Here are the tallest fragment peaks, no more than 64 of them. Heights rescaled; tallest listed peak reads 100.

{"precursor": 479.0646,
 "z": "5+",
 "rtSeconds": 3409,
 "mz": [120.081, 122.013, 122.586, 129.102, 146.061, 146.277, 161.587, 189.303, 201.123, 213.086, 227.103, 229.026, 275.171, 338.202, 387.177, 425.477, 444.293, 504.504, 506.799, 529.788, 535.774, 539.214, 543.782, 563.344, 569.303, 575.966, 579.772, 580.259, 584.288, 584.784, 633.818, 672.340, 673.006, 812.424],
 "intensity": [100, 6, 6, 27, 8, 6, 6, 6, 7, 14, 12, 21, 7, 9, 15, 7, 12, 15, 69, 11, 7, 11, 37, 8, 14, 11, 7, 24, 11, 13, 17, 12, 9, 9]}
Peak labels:
444.29 y4
506.80 y9^2+
338.20 y9^3+
563.34 y10^2+ +I
812.42 b8
584.29 b11^2+ +PEE
633.82 b12^2+ +V
569.30 internal PSRLD
Matches:
1. KGPAKNSEPEEVIPSRLDIRVG (about even)
Observed mass: 2390.287 Da

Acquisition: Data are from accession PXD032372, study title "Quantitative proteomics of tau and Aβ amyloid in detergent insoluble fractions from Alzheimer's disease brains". Derived from Homo sapiens. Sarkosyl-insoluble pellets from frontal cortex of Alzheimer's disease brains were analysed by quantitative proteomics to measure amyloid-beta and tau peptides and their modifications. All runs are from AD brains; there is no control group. Sample conditions: material: frontal cortex; clinical group: Alzheimer's disease. Enzyme: Lys-N. MS instrument: Orbitrap Eclipse | fragmentation: HCD.